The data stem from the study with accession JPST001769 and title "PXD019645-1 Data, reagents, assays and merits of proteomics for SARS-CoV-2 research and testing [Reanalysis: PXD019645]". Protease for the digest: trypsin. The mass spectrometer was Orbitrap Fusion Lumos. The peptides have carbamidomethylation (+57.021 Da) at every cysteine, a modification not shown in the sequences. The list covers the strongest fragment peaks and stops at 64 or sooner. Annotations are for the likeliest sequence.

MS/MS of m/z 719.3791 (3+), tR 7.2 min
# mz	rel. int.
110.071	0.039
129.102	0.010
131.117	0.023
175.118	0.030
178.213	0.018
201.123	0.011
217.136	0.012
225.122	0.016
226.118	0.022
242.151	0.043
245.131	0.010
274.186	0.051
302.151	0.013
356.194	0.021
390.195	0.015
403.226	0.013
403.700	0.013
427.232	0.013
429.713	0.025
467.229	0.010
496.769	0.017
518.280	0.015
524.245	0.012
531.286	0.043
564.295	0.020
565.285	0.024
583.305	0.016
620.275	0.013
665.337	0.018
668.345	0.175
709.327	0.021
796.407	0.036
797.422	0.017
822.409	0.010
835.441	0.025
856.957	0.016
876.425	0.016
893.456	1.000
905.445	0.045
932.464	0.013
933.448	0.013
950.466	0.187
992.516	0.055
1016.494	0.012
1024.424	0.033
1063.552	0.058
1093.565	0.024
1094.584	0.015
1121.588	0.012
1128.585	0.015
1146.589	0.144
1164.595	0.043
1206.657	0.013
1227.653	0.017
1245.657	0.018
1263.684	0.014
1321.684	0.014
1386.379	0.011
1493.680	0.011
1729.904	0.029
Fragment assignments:
ion	m/z
y1 +R	175.118
y2 +V	274.186
y3 +E	403.226
y4 +Q	531.286
y5 +H	668.345
y6 +Q	796.407
y7 +P	893.456
y8 +V	992.516
y8 2+	496.769
y9 +T	1093.565
y10 +L	1206.657
y11 +D	1321.684
y15	1729.904
b2 +LQ	242.151
b3 +N	356.194
b4 +A	427.232
b5 +H	564.295
b6 +T	665.337
b8 +GL	835.441
b9 +D	950.466
b10 +L	1063.552
b11 +T	1164.595
b12 +V	1263.684
y6-NH3 2+	390.195
y7-NH3	876.425
b2-NH3	225.122
b9-H2O	932.464
b9-NH3	933.448
b9-NH3 2+	467.229
b11-H2O	1146.589
b12-H2O	1245.657
int(TV)	201.123
int(PQ)	226.118
int(PQHQE)	620.275
imm(H)	110.071
Candidate sequences: {"LQNAHTGLDLTVPQHQEVR": "high, 99%"}
Theoretical neutral mass: 2155.1134 Da
Precursor error: +1.0 ppm
Explained intensity: 84%